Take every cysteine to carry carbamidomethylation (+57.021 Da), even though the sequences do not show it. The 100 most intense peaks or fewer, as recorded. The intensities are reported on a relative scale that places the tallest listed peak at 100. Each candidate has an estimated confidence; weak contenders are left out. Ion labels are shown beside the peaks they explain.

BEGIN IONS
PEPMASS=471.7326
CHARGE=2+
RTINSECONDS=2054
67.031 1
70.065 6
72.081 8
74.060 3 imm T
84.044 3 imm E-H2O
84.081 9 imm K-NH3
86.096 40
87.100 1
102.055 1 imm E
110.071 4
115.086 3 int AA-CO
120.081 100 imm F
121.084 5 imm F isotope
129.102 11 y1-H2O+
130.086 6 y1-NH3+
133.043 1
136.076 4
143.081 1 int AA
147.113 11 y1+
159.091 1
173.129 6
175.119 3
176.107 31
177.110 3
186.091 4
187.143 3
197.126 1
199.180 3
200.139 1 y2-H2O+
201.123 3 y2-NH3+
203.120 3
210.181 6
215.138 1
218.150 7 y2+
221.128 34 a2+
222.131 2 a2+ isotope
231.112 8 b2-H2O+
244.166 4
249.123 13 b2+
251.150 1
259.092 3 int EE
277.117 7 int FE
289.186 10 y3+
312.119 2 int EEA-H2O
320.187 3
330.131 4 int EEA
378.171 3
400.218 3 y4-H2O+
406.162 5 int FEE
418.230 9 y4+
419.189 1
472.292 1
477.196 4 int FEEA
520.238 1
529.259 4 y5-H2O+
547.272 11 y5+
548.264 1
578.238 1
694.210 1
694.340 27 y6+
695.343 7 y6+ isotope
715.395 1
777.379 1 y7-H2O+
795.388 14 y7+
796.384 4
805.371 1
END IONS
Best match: FTFEEAAK
Reliability: high, 99%
Error: +1.3 ppm | Share of listed intensity explained: 68% | Bond coverage: 7 of 7 | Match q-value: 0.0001 | Source protein: Versican core protein (VCAN, P13611) | Residues whose order the peaks leave open: none

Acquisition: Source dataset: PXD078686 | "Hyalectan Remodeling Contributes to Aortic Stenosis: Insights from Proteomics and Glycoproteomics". Organism of origin: Homo sapiens. Conditions of this sample: material: aortic valve leaflet; extract: 4 M guanidine hydrochloride extract (core matrisome), deglycosylated. Enzymatic digestion was performed using trypsin. Fragment spectra were generated by HCD and measured on Q Exactive HF.